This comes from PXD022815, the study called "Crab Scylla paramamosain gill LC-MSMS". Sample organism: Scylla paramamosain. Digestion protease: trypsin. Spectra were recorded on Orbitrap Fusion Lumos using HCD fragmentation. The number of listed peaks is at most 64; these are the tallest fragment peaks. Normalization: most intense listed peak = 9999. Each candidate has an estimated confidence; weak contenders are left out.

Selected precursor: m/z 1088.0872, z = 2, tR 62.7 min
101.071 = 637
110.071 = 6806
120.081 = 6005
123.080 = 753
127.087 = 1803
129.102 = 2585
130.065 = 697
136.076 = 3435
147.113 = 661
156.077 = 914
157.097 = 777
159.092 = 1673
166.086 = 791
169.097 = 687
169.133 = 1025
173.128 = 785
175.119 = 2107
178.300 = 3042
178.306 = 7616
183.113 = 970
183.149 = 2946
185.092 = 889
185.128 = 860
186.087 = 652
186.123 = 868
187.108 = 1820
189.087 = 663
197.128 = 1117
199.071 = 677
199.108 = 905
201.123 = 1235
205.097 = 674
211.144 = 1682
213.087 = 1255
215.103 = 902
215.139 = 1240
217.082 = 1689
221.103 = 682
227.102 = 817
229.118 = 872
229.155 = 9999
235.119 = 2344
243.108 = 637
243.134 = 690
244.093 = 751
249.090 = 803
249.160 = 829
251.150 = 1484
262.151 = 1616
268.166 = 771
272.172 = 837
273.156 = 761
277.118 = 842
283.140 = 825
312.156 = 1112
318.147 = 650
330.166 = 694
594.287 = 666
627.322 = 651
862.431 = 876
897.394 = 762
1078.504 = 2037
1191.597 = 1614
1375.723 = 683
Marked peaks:
| m/z | ion |
|---|---|
| 229.155 | y2 +PL |
| 217.082 | b2 +SE |
| 330.166 | b3 +L |
| 1078.504 | b10 |
| 1191.597 | b11 +I |
| 1375.723 | b13 +LA |
| 211.144 | y2-18 |
| 199.071 | b2-18 |
| 312.156 | b3-18 |
| 189.087 | a2 |
| 273.156 | internal SGK |
| 120.081 | immonium F |
Peptide matches: {"SELSGKFEEAILALM(ox)TPLPL": "moderate, 75%"}